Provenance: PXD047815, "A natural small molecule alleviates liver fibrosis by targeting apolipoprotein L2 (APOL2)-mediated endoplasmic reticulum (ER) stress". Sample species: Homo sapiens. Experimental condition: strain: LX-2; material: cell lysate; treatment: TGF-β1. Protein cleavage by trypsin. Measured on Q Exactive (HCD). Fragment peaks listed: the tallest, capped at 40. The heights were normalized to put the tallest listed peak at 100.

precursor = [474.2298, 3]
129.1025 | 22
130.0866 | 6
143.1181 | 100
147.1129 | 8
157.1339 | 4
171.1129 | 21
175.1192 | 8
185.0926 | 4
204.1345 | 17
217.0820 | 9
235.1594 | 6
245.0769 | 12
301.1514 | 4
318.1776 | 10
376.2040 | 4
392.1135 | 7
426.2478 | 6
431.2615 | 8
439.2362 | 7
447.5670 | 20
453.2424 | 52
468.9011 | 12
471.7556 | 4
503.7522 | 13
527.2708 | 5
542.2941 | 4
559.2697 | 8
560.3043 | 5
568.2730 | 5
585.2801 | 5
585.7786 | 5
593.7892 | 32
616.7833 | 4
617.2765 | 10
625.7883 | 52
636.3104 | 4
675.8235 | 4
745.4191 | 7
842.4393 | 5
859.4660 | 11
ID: AVDEM(ox)NGKELNGK
Reliability: 0.99
Close rivals: none
Chemical formula: C57H97N17O23S; Monoisotopic mass: 1419.6664 Da; Precursor error: +0.8 ppm; Share of listed intensity explained: 72%; Observed mass: 1419.668 Da; Order not fixed by the main ion series: A1-V2, G7-K8
Annotation: 129.10 [y1-18]; 130.09 [y1-17]; 143.12 [a2]; 147.11 [y1]; 171.11 [b2]; 204.13 [y2]; 217.08 [internal-DE-28]; 245.08 [internal-DE]; 301.15 [y3-17]; 318.18 [y3]; 392.11 [internal-DEM(ox)]; 431.26 [y4]; 471.76 [y9-64(2+)]; 503.75 [y9(2+)]; 542.29 [y5-18]; 559.27 [y10-18(2+)]; 560.30 [y5]; 568.27 [y10(2+)]; 593.79 [y11-64(2+)]; 616.78 [y11-18(2+)]; 617.28 [y11-17(2+)]; 625.79 [y11(2+)]; 745.42 [y7]; 842.44 [y8-17]; 859.47 [y8]